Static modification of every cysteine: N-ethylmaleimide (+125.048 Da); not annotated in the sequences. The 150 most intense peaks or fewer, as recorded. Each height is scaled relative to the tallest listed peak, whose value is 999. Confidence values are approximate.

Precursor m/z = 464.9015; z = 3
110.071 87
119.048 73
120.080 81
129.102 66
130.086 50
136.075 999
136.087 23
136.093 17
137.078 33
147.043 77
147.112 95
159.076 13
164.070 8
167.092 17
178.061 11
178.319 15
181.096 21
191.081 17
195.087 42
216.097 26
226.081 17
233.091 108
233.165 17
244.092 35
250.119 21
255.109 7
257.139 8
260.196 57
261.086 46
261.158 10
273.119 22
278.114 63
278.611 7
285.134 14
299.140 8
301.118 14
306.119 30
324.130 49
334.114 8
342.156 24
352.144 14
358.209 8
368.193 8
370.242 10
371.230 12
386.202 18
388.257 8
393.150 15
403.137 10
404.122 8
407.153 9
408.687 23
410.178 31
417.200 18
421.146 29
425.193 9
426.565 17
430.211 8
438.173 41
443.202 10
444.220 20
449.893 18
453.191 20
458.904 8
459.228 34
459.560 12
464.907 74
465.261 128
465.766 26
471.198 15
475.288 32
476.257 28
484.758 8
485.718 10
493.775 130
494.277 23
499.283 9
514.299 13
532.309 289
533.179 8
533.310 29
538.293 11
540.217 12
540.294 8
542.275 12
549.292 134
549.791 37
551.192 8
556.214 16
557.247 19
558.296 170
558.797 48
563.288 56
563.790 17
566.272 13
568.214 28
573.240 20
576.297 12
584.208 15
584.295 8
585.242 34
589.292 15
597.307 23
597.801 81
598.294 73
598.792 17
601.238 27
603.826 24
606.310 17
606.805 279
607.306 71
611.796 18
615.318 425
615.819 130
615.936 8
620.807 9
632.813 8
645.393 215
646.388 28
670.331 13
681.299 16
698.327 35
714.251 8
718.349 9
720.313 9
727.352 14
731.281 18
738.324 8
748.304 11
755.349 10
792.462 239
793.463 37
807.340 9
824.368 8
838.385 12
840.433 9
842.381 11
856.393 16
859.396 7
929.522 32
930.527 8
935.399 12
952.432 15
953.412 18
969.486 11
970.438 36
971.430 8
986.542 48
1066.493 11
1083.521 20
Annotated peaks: 147.11 is y1 +K; 260.20 is y2 +I; 388.26 is y3 +Q; 475.29 is y4 +S; 532.31 is y5 +G; 645.39 is y6 +L; 792.46 is y7 +F; 929.52 is y8 +H; 986.54 is y9 +G; 493.78 is y9^2; 558.30 is y10^2 +E; 615.32 is y11^2 +N; 278.11 is b2 +YN; 407.15 is b3 +E; 601.24 is b5 +GH; 301.12 is b5^2; 748.30 is b6 +F; 129.10 is y1-H2O; 130.09 is y1-NH3; 370.24 is y3-H2O; 371.23 is y3-NH3; 514.30 is y5-H2O; 549.29 is y10-H2O^2; 606.31 is y11-H2O^2; 606.81 is y11-NH3^2; 261.09 is b2-NH3; 584.21 is b5-NH3; 731.28 is b6-NH3; 250.12 is a2; 573.24 is a5; 720.31 is a6; 459.23 is prec-NH3^3; 167.09 is int GH-CO; 195.09 is int GH; 216.10 is int SQ; 226.08 is int NE-H2O; 233.17 is int FL-CO; 244.09 is int NE; 255.11 is int GSQ-H2O; 257.14 is int HF-CO; 261.16 is int FL; 273.12 is int GSQ; 285.13 is int HF; 306.12 is int EGH-H2O; 324.13 is int EGH; 342.16 is int GHF; 386.20 is int LGSQ; 438.17 is int NEGH; 471.20 is int EGHF; 110.07 is imm H; 120.08 is imm F; 136.08 is imm Y; 137.08 is imm Y 13C; 459.56 is prec-NH3^3 13C; 494.28 is y9^2 13C; 533.31 is y5 13C; 549.79 is y10-H2O^2 13C; 558.80 is y10^2 13C; 607.31 is y11-NH3^2 13C; 615.82 is y11^2 13C; 793.46 is y7 13C; 930.53 is y8 13C
Candidate peptides:
  YNEGHFLGSQIK | 0.99
Error: -0.5 ppm | Intensity explained: 71% | Backbone bonds with an ion: 11 of 11 | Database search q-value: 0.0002 | Neutral mass: 1391.683 Da | Order taken from the database: none

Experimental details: Species in the dataset: Yarrowia lipolytica and Rhodotorula toruloides. Recorded for this sample: strain: IFO0880; material: cells; method: label-free data-dependent acquisition, Orbitrap Fusion Lumos. The digestion used trypsin. Acquired with HCD fragmentation.